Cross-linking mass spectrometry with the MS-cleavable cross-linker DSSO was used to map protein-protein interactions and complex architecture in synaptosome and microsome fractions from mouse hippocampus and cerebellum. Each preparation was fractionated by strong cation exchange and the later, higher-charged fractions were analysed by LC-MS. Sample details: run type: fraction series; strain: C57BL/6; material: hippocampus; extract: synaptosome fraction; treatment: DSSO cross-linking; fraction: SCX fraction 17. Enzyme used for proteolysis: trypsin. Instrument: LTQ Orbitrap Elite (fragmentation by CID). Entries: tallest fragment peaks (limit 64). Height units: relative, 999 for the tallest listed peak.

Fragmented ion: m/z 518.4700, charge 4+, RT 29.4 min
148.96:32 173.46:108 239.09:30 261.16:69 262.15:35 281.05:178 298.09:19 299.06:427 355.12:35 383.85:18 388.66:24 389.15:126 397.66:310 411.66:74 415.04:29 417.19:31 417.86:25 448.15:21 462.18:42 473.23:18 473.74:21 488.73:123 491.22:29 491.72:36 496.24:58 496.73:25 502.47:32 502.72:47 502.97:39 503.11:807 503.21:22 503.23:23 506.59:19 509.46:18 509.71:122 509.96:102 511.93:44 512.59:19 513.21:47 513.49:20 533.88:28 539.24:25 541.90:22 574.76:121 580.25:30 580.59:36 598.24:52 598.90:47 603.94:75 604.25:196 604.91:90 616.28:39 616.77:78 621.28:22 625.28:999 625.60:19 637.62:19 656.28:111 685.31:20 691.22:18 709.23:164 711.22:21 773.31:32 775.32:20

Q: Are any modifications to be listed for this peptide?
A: Yes. What should be reported: carbamidomethylation on C1 and oxidation on M5.

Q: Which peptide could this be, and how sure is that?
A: {"C(cam)TADM(ox)NITAEHSNHPDNK": 0.99}

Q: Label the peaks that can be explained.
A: y2 (261.16), y11^3 (417.19), b4 (448.15), y4 (473.23), parent-CH4SO^4 (502.47), parent-CH4SO^4 iso1 (502.72), parent-CH4SO^4 iso2 (502.97), y9^2 (539.24), y14^3 (541.90), y10^2 (574.76), y15^3 (580.25), y15^3 iso1 (580.59), y16^3 (603.94), b16^3 (604.25), y11-H2O^2 (616.28), y11-NH3^2 (616.77), y11^2 (625.28), y17^3 (637.62), b6-H2O (691.22), b6 (709.23)

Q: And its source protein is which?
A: Receptor-type tyrosine-protein phosphatase gamma (Ptprg, Q05909), residues 855 to 872.

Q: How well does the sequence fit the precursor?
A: The mass error is -1.1 ppm, as the calculated m/z is 518.4706.

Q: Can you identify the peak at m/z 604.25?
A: The peak at m/z 604.25 belongs to b16^3, i.e. the first 16 residues (CTADMNITAEHSNHPD), charge 3+.

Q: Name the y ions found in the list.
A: y2, y4, y9, y10, y11, y14, y15, y16 and y17.